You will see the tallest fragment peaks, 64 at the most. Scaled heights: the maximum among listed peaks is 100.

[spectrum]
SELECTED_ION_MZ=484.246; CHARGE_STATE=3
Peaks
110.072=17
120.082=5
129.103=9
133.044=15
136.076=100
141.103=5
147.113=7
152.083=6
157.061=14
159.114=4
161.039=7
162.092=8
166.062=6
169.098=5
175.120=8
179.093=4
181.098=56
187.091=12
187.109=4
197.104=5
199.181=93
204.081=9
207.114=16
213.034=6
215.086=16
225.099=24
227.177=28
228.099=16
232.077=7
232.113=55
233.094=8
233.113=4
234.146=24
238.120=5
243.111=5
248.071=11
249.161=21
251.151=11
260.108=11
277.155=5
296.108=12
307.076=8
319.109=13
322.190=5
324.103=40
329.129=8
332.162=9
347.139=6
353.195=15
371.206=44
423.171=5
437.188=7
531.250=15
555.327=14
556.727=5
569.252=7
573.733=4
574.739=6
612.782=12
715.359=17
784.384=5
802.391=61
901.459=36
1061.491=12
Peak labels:
| m/z | ion |
|---|---|
| 147.11 | y1 +K |
| 234.15 | y2 +S |
| 371.21 | y3 +H |
| 555.33 | y5 +AI |
| 715.36 | y6 +C[+57.0215] |
| 802.39 | y7 +S |
| 901.46 | y8 +V |
| 1061.49 | y9 +C[+57.0215] |
| 531.25 | y9++ |
| 612.78 | y10++ +Y |
| 227.18 | b2 +LL |
| 129.10 | y1-H2O |
| 353.20 | y3-H2O |
| 784.38 | y7-H2O |
| 199.18 | a2 |
| 159.11 | int VS-CO |
| 169.10 | int VS-H2O |
| 187.11 | int VS |
| 197.10 | int HS-CO |
| 204.08 | int C[+57.0215]A-CO |
| 225.10 | int HS |
| 232.08 | int C[+57.0215]A |
| 232.11 | int C[+57.0215]V-CO |
| 248.07 | int SC[+57.0215] |
| 249.16 | int LY-CO |
| 251.15 | int IH |
| 260.11 | int C[+57.0215]V |
| 277.16 | int LY |
| 296.11 | int YC[+57.0215]-CO |
| 319.11 | int SC[+57.0215]A |
| 322.19 | int AIH |
| 324.10 | int YC[+57.0215] |
| 329.13 | int C[+57.0215]VS-H2O |
| 347.14 | int C[+57.0215]VS |
| 423.17 | int YC[+57.0215]V |
| 437.19 | int LYC[+57.0215] |
| 110.07 | immonium H |
| 133.04 | immonium C(cam) |
| 136.08 | immonium Y |
Leading candidate: LLYC[+57.0215]VSC[+57.0215]AIHSK (0.99)
Formula: C63H103N17O18S2; Monoisotopic mass: 1449.7108 Da; Matched intensity: 76%; Bond coverage: 9 of 11; Source protein: 40S ribosomal protein S26 (MGAL_10B021156, A0A8B6EK07); Protein's organism: Mytilus galloprovincialis; Stretches of unproven order: A8-I9

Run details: Origin (species): Mytilus galloprovincialis. Digestive gland homogenised in RIPA buffer; 100 µg protein digested by FASP with trypsin, STAGE-tip cleanup; nano RSLC separation, positive ESI on Orbitrap Velos Pro, data-dependent top-10 CID, label-free. Sample details: material: digestive gland. Proteolytic enzyme: trypsin. Mass spectrometer used: LTQ Orbitrap Velos.